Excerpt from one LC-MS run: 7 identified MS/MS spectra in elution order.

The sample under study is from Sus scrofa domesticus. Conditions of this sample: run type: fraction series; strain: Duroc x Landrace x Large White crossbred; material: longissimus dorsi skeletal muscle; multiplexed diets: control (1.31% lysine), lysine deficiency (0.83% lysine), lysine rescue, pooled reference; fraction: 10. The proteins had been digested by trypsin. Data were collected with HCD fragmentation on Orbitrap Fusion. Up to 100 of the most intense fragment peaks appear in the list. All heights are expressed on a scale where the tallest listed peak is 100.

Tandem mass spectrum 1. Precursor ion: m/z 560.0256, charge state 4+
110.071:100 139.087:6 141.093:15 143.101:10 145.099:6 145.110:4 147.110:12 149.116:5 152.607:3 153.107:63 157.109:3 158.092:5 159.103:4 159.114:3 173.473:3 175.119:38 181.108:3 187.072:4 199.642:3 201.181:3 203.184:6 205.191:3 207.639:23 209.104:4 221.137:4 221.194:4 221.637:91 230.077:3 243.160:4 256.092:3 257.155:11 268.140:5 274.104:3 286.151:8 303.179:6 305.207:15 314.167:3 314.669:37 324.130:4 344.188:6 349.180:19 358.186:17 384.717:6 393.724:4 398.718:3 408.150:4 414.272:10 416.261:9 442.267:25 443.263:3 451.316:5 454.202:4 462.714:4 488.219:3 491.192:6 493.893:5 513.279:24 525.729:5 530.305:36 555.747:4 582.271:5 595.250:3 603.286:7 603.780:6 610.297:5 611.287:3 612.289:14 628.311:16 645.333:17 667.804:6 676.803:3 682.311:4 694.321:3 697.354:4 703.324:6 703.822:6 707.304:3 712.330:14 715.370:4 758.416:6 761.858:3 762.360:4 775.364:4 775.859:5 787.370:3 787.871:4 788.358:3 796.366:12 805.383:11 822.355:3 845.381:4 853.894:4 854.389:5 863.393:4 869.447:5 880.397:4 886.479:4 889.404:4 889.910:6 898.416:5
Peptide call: [iTRAQ8plex]-HADSVAELGEQIDNLQR, carrying a potassium ion in place of a proton (+37.956 Da) at an undetermined site
Conf.: 90%
Fragment annotation: 110.071 H immonium | 221.637 b1 2+ | 175.119 y1 | 314.669 b3 2+ | 530.305 y4 | 442.267 b1 | 513.279 y4-NH3 | 349.180 b4-H2O 2+ | 358.186 b4 2+ | 645.333 y5 | 628.311 y5-NH3 | 612.289 y10 2+ | 712.330 y12 2+ | 796.366 y14-H2O 2+ | 257.155 b2 2+ | 805.383 y14 2+ | 414.272 a1 | 416.261 y3 | 286.151 y2-NH3 | 603.286 y10-H2O 2+ | 703.822 y12-NH3 2+ | 703.324 y12-H2O 2+ | 603.780 y10-NH3 2+ | 667.804 y11-H2O 2+ | 889.910 y16-NH3 2+ | 758.416 y6 | 303.179 y2 | 854.389 b13 2+ | 898.416 y16 2+ | 158.092 y1-NH3 | 869.447 y7-NH3 | 715.370 b4 | 187.072 int. AD | 555.747 y9 2+ | 889.404 y16-H2O 2+ | 787.871 b12-H2O 2+ | 697.354 b4-H2O | 845.381 b13-H2O 2+ | 886.479 y7 | 762.360 y13 2+ isotope | 853.894 y15-H2O 2+ | 676.803 y11 2+ | 274.104 int. ADS | 314.167 y5-H2O 2+ | 398.718 b5-H2O 2+ | 761.858 y13 2+ | 788.358 b12-NH3 2+ | 230.077 int. DN | 256.092 int. ADS-H2O | 157.109 y1-H2O

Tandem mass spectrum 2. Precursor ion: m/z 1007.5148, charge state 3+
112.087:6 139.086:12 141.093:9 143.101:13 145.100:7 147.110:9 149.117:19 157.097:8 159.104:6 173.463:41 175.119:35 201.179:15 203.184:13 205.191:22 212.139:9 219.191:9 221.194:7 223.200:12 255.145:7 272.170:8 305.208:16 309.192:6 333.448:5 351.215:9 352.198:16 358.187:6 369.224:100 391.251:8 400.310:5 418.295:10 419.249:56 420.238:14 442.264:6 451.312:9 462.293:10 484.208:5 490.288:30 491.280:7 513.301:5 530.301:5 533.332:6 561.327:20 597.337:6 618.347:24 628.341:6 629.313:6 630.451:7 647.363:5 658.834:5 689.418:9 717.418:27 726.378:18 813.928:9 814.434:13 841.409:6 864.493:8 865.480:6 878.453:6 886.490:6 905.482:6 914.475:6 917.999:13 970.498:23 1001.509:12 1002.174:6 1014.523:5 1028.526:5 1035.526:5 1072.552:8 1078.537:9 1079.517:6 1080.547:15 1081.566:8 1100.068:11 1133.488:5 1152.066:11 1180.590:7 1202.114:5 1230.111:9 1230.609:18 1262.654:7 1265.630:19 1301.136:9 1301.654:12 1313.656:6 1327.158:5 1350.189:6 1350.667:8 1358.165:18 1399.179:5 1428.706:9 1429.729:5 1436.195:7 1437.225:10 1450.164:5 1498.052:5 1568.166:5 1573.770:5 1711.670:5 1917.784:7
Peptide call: [iTRAQ8plex]-NAAGVFSEPSESTGAITVRDEVEPPR selected as M+1
Conf.: 99%
Fragment annotation: 369.224 y3 | 419.249 b1 | 175.119 y1 | 490.288 b2 | 717.418 b5 | 618.347 b4 | 970.498 y18 2+ | 561.327 b3 | 1265.630 y24 2+ | 726.378 y6 | 1230.609 y23 2+ isotope | 352.198 y3-NH3 | 1080.547 b8 | 814.434 y15 2+ isotope | 1001.509 p-NH3 3+ | 1152.066 y21 2+ | 462.293 a2 | 1301.136 y25 2+ | 351.215 y3-H2O | 1078.537 y20 2+ | 1230.111 y23 2+ | 813.928 y15 2+ | 157.097 int. GV | 1081.566 b19-NH3 2+ | 272.170 y2 | 864.493 b6 | 255.145 y2-NH3 | 1180.590 y10-NH3 | 112.087 R-NH3 immonium | 533.332 a3 | 878.453 y16 2+ | 597.337 y5 | 841.409 y7

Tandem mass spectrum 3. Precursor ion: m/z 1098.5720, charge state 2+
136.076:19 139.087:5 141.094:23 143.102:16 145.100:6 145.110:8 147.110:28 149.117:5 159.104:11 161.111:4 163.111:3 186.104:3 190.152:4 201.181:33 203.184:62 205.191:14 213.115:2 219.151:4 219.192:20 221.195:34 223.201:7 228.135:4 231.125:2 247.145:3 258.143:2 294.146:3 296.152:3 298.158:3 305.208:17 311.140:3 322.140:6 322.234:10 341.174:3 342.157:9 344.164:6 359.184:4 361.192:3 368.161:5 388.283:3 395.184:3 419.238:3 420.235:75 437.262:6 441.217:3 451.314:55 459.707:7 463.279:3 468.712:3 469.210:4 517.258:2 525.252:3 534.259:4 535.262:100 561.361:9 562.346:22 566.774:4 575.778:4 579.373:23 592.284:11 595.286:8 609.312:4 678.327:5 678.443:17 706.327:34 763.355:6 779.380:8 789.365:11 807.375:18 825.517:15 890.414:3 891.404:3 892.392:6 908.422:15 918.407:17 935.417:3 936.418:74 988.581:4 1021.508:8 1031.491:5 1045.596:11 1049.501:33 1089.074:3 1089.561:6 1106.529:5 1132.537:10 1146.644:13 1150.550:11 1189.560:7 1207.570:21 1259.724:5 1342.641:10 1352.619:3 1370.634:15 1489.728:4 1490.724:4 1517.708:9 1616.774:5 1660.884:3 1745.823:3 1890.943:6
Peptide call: [iTRAQ8plex]-DDGNTEITGYFVQK[iTRAQ8plex] selected as M+1
Conf.: 99%
Fragment annotation: 535.262 b2 | 420.235 b1 | 936.418 b6 | 451.314 y1 | 706.327 b4 | 1049.501 b7 | 579.373 y2 | 562.346 y2-NH3 | 1207.570 b9 | 136.076 Y immonium | 807.375 b5 | 678.443 y3 | 918.407 b6-H2O | 1370.634 b10 | 825.517 y4 | 908.422 a6 | 1146.644 y7 | 1045.596 y6 | 789.365 b5-H2O | 1150.550 b8 | 592.284 b3 | 1132.537 b8-H2O | 1342.641 a10 | 561.361 y2-H2O | 1517.708 b11 | 1021.508 a7 | 779.380 a5 | 1189.560 b9-H2O | 1089.561 p-NH3 2+ | 322.140 int. TGY | 1031.491 b7-H2O | 1259.724 y8 | 1616.774 b12 | 368.161 int. GYF | 469.210 int. TGYF | 988.581 y5 | 228.135 int. VQ | 1352.619 b10-H2O | 1660.884 y12 | 1089.074 p-H2O 2+ | 311.140 int. YF | 247.145 int. FV | 517.258 b2-H2O

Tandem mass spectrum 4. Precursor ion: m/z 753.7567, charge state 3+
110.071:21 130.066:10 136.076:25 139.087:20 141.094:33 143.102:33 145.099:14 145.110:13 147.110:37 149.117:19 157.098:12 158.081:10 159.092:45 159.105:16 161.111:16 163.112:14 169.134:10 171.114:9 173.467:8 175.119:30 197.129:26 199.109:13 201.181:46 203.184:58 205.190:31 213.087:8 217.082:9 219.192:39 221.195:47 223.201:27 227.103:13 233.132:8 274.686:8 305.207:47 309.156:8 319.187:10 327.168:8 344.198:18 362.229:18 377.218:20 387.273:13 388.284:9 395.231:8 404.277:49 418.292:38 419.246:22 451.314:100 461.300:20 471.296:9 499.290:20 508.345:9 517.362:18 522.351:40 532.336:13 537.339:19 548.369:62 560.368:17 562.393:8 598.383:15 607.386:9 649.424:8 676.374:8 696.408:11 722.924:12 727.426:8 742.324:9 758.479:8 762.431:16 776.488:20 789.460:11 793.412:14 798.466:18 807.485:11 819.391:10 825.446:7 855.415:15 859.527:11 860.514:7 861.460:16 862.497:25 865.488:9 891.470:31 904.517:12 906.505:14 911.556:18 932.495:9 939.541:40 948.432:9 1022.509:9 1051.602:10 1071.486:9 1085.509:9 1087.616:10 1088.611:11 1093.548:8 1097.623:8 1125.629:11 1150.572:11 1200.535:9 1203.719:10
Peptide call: [iTRAQ8plex]-VLTTGYWPTQSATPK[iTRAQ8plex] selected as M+1
Conf.: 98%
Fragment annotation: 451.314 y1 | 548.369 y2 | 404.277 b1 | 159.092 W immonium | 939.541 b6 | 136.076 Y immonium | 776.488 b5 | 517.362 b2 | 807.485 y5 | 1125.629 b7 | 274.686 y2 2+ | 1097.623 a7 | 649.424 y3 | 758.479 b5-H2O

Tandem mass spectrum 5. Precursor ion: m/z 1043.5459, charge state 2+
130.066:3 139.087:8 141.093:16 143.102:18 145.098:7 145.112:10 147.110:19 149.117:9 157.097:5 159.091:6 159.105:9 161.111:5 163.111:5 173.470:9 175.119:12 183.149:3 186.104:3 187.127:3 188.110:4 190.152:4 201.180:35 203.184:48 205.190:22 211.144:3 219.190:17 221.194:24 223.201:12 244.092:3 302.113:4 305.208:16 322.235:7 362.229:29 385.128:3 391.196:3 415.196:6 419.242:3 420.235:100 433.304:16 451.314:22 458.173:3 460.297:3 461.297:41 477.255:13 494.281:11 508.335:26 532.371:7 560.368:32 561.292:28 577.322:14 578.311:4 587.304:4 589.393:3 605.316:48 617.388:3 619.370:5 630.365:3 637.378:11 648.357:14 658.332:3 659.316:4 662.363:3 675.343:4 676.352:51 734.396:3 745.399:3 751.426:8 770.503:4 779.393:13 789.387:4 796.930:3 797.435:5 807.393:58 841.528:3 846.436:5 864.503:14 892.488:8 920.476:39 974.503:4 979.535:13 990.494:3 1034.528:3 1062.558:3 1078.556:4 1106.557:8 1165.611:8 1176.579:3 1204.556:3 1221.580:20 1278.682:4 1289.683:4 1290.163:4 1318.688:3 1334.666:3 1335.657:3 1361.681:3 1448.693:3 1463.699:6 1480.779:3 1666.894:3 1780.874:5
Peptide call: [iTRAQ8plex]-DGQAMLWDLNEGK[iTRAQ8plex] selected as M+1
Conf.: 99%
Fragment annotation: 420.235 b1 | 807.393 b5 | 676.352 b4 | 605.316 b3 | 920.476 b6 | 508.335 y2 | 451.314 y1 | 1221.580 b8 | 433.304 y1-H2O | 305.208 intact tag | 577.322 a3 | 864.503 y5 | 648.357 a4 | 477.255 b2 | 779.393 a5 | 979.535 y6 | 637.378 y3 | 751.426 y4 | 1106.557 b7 | 1165.611 y7 | 159.091 W immonium | 415.196 int. LWD | 619.370 y3-H2O | 789.387 b5-H2O | 1078.556 a7 | 659.316 b4-NH3 | 1278.682 y8 | 302.113 int. WD | 587.304 b3-H2O | 1204.556 b8-NH3 | 1034.528 p-NH3 2+ | 1335.657 b9 isotope | 244.092 int. NE | 1448.693 b10 | 1334.666 b9 | 658.332 b4-H2O | 1480.779 y10 | 734.396 y4-NH3

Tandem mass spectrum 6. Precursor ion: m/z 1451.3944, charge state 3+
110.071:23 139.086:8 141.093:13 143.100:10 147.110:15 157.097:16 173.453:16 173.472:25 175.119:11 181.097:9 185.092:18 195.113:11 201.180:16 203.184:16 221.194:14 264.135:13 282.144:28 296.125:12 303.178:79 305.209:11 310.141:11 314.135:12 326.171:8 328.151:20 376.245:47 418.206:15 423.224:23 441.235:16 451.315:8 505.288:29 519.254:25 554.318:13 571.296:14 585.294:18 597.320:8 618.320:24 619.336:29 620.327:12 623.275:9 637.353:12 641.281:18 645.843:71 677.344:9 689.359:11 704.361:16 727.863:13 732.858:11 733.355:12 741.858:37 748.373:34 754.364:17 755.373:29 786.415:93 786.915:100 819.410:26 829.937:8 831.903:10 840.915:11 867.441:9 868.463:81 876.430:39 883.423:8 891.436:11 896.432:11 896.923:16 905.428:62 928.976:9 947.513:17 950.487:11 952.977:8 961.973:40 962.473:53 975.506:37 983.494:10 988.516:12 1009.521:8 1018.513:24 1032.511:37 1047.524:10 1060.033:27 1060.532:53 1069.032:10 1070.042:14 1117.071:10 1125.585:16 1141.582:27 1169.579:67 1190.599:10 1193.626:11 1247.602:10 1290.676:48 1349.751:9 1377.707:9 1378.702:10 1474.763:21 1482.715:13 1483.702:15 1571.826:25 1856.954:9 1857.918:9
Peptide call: [iTRAQ8plex]-AENEAGVGHPSEPTEILTIEDPTSPPSPPLDLHVTDAGR selected as M+2
Conf.: 99%
Fragment annotation: 786.915 y15 2+ isotope | 786.415 y15 2+ | 868.463 y8 | 303.178 y3 | 645.843 y12 2+ | 1169.579 b9 | 905.428 b15 2+ | 1060.532 b18-NH3 2+ | 962.473 b16 2+ isotope | 1290.676 y12 | 376.245 b1 | 961.973 b16 2+ | 876.430 b6 | 975.506 b7 | 1032.511 b8 | 741.858 b12 2+ | 748.373 b4 | 755.373 y7 | 619.336 b3 | 505.288 b2 | 282.144 int. SPP | 1060.033 b18-H2O 2+ | 1141.582 a9 | 819.410 b5 | 519.254 y5 | 1571.826 y15 | 618.320 y6 | 1018.513 b17 2+ | 110.071 H immonium | 423.224 int. PPLD | 1474.763 y14 | 328.151 int. EPT | 185.092 int. PS | 641.281 int. PSEPTE | 585.294 b9 2+ | 947.513 a7 | 1125.585 b19 2+ | 896.923 b15-NH3 2+ | 157.097 int. GV | 441.235 int. PTEI | 418.206 y4 | 264.135 int. SPP-H2O | 1482.715 b12 | 554.318 int. PTEIL | 314.135 int. PSE | 733.355 b12-NH3 2+ | 296.125 int. PSE-H2O | 175.119 y1 | 896.432 b15-H2O 2+ | 310.141 int. EPT-H2O | 1193.626 y11 | 689.359 y13 2+ | 195.113 int. PP | 732.858 b12-H2O 2+ | 840.915 b14 2+ | 831.903 b14-H2O 2+ | 1247.602 b21 2+ | 1378.702 y13 isotope | 983.494 y9 | 1117.071 b19-NH3 2+ | 1069.032 b18 2+ | 928.976 y18 2+ | 1857.918 b33-H2O 2+ | 1856.954 y18 | 677.344 b11 2+ | 1377.707 y13 | 952.977 b16-H2O 2+ | 326.171 int. PLD | 597.320 y11 2+ | 829.937 y16 2+ | 1009.521 b17-H2O 2+

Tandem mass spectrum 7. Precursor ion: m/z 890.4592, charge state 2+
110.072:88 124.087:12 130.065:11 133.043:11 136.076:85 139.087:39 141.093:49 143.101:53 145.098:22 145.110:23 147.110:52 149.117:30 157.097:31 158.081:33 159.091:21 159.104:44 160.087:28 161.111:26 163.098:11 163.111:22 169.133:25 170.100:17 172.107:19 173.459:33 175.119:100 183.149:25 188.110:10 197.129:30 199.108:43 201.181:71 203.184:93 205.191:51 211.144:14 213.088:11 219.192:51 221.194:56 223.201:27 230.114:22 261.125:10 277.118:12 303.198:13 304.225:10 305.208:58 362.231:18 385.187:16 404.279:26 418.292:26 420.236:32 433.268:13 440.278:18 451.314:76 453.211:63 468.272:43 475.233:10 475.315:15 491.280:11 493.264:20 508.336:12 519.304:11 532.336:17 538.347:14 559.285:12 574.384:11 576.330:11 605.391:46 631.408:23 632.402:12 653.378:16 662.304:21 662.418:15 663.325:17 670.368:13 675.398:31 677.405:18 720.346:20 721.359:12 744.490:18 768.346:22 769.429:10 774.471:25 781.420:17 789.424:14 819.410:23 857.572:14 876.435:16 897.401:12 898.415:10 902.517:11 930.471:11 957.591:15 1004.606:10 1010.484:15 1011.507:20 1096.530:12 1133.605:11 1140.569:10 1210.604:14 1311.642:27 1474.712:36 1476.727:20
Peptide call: [iTRAQ8plex]-YTTVLETVDYDR selected as M+1
Conf.: 99%
Fragment annotation: 175.119 y1 | 136.076 Y immonium | 453.211 y3 | 468.272 b1 | 1311.642 y11 | 768.346 y6 | 440.278 a1 | 1010.484 y8 | 1210.604 y10 | 670.368 b3 | 897.401 y7 | 769.429 b4